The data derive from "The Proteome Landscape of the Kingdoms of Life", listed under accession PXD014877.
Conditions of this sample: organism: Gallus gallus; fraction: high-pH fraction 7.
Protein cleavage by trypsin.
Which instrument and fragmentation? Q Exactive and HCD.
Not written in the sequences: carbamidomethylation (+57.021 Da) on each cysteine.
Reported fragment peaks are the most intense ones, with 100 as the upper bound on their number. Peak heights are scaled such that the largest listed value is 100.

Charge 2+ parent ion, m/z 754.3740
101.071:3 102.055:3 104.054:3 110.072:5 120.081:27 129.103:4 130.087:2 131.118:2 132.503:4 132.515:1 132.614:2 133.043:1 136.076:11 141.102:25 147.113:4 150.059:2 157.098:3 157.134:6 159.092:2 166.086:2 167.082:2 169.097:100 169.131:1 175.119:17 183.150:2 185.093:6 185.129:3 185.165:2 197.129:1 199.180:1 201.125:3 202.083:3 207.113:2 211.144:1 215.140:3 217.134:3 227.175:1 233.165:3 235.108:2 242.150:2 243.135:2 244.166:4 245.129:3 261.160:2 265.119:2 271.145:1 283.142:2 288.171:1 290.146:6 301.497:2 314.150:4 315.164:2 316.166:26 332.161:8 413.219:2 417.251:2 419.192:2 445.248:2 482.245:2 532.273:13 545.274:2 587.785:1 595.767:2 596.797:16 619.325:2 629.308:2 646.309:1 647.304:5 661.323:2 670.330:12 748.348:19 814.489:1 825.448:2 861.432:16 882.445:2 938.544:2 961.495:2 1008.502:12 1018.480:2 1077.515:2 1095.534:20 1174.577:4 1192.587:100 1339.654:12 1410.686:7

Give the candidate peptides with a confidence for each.
  PAFPSFITDLEDR | 0.99

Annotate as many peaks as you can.
- 102.055: immonium E
- 120.081: immonium F
- 141.102: a2
- 157.098: PS-CO internal
- 167.082: PS-H2O internal
- 169.097: b2
- 175.119: y1
- 185.093: PS internal
- 197.129: IT-H2O internal
- 207.113: SF-CO internal
- 215.140: IT internal
- 217.134: FP-CO internal
- 233.165: FI-CO internal
- 235.108: SF internal
- 243.135: LE internal
- 245.129: FP internal
- 261.160: FI internal
- 288.171: a3
- 290.146: y2
- 314.150: FPS-H2O internal
- 316.166: b3
- 332.161: FPS internal
- 413.219: b4
- 419.192: y3
- 445.248: PSFI internal
- 482.245: b5-H2O
- 532.273: y4
- 596.797: y10++
- 629.308: b6-H2O
- 647.304: y5
- 661.323: y11-H2O++
- 670.330: y11++
- 748.348: y6
- 861.432: y7
- 1008.502: y8
- 1077.515: y9-H2O
- 1095.534: y9
- 1174.577: y10-H2O
- 1192.587: y10
- 1339.654: y11
- 1410.686: y12

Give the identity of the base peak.
Ion: b2. m/z: 169.097. Corresponds to the first 2 residues (PA), charge 1+.

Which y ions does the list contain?
y1, y2, y3, y4, y5, y6, y7, y8, y9, y10, y11 and y12.

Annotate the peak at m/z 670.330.
m/z 670.330 is y11++: the last 11 residues (FPSFITDLEDR), charge 2+.

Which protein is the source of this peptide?
PAN2-PAN3 deadenylation complex subunit PAN3 (PAN3, A0A8V0XQH3, Gallus gallus), residues 158 to 170.